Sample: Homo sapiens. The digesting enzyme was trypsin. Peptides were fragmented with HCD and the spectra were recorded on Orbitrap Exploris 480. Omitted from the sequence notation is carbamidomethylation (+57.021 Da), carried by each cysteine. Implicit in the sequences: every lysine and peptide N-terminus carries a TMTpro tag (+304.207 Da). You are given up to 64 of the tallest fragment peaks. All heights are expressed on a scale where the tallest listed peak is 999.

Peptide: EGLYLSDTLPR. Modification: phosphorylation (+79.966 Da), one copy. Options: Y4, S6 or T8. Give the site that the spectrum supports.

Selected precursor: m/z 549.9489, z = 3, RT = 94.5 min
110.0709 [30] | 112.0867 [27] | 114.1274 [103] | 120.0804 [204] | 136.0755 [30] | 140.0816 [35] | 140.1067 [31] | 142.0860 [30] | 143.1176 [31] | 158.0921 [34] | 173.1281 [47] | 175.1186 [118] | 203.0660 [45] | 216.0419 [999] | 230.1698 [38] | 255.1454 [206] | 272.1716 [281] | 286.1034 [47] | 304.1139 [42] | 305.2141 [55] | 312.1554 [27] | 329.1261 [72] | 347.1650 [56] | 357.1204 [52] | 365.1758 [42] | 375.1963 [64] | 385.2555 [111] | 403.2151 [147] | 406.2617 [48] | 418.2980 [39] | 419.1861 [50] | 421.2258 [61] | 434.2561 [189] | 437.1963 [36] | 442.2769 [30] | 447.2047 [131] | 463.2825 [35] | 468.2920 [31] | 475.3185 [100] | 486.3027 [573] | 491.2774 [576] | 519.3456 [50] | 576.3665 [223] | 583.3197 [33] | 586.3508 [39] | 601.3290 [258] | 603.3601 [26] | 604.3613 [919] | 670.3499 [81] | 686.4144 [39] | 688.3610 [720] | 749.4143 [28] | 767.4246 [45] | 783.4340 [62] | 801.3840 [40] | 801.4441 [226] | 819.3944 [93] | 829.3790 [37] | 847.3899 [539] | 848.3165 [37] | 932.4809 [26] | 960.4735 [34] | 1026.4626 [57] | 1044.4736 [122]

The modification must be on Y4, not on S6, to fit y6 at 688.3610, y7 at 801.4441 and b4 at 847.3899. Judged by y4 at 486.3027, y6 at 688.3610 and b4 at 847.3899, the fit is to Y4 and not to T8. Modified at Y4: EGLY(+79.97)LSDTLPR.

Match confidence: 0.99
Fragment annotation:
175.12,y1
272.17,y2
385.26,y3
486.30,y4
601.33,y5
688.36,y6
801.44,y7
1044.47,y8
434.26,b1
491.28,b2
604.36,b3
847.39,b4
960.47,b5
158.09,y1-NH3
255.15,y2-NH3
468.29,y4-H2O
583.32,y5-H2O
670.35,y6-H2O
783.43,y7-H2O
1026.46,y8-H2O
586.35,b3-H2O
829.38,b4-H2O
406.26,a1
463.28,a2
576.37,a3
819.39,a4
932.48,a5
203.07,int SD
286.10,int SDT-H2O
304.11,int SDT
329.13,int LY(+79.97)-CO
357.12,int LY(+79.97)
112.09,imm. R-NH3
136.08,imm. Y
216.04,imm. Y(ph)
305.21,tag ion